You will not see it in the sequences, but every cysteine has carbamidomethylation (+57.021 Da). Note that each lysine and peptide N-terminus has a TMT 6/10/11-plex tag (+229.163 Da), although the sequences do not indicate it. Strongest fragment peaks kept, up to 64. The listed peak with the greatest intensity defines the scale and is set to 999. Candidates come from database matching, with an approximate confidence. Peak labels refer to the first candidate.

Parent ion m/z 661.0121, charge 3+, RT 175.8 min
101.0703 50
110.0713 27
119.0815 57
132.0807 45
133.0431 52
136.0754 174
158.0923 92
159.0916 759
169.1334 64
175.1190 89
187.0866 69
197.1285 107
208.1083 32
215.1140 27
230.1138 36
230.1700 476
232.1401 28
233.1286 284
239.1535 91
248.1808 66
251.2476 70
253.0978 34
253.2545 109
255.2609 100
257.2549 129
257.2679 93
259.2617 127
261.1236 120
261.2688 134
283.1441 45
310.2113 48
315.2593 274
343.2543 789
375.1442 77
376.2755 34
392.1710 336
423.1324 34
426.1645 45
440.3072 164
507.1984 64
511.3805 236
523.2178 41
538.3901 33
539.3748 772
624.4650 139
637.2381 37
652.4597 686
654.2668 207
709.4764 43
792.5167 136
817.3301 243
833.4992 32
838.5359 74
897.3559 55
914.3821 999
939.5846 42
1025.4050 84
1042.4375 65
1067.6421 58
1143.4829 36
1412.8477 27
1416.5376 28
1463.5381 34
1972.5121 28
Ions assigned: 175.1190 is y1 | 232.1401 is y2 | 392.1710 is y3 | 507.1984 is y4 | 654.2668 is y5 | 817.3301 is y6 | 914.3821 is y7 | 1042.4375 is y8 | 1143.4829 is y9 | 343.2543 is b1 | 440.3072 is b2 | 539.3748 is b3 | 652.4597 is b4 | 838.5359 is b5 | 939.5846 is b6 | 1067.6421 is b7 | 158.0923 is y1-NH3 | 215.1140 is y2-NH3 | 375.1442 is y3-NH3 | 637.2381 is y5-NH3 | 897.3559 is y7-NH3 | 1025.4050 is y8-NH3 | 315.2593 is a1 | 511.3805 is a3 | 624.4650 is a4 | 169.1334 is int(PV-CO) | 197.1285 is int(PV) | 230.1138 is int(TQ) | 233.1286 is int(PY-CO) | 261.1236 is int(PY) | 310.2113 is int(PVL) | 423.1324 is int(FDC) | 426.1645 is int(YFD) | 523.2178 is int(PYFD) | 101.0703 is immonium Q | 133.0431 is immonium C(cam) | 136.0754 is immonium Y | 159.0916 is immonium W | 230.1700 is cleaved tag
Peptide matches:
1) LPVLWTQPYFDCGR | 0.99
Mods: only the fixed ones | Explained intensity: 83% | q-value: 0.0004 | Source protein: GPR158/179 extracellular domain-containing protein (MGAL_10B008143, A0A8B6F1F9) | Residues: 276-289 | Protein's organism: Mytilus galloprovincialis | Order not fixed by the main ion series: none

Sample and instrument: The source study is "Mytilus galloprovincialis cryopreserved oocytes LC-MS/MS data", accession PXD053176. The biological material was derived from Mytilus galloprovincialis. Digestion: trypsin. Instrument used: LTQ Orbitrap Elite.